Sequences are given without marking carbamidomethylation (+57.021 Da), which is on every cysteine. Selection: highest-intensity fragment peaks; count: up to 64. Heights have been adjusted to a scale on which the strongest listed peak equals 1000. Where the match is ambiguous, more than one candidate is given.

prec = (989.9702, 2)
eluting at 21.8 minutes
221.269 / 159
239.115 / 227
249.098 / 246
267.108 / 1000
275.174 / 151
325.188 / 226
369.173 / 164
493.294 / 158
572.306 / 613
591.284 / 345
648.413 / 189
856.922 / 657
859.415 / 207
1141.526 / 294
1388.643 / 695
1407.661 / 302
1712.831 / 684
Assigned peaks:
267.108,b2
1388.643,y14
1712.831,y17
856.922,y17^2
572.306,y6
591.284,b5
1407.661,b13
249.098,b2-18
239.115,a2
325.188,internal PVQ
859.415,y9
275.174,y3
Assignment: HEPVQPSAHHSAEPAEAGK (prob. 0.90)
Mods: none; Elemental formula: C84H127N27O29; Calculated monoisotopic mass: 1977.9293 Da; Matched intensity: 85%; Cleavages seen: 5 of 18; Protein's organism: Homo sapiens

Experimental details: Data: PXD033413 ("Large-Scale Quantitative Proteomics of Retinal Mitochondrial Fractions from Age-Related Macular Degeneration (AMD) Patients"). Sample: Homo sapiens. The sample: material: retinal pigment epithelium, organelle-enriched fraction; clinical group: early AMD (Minnesota Grading System stage 2). Digestion enzyme: trypsin. Instrument for these spectra: Orbitrap Fusion Lumos.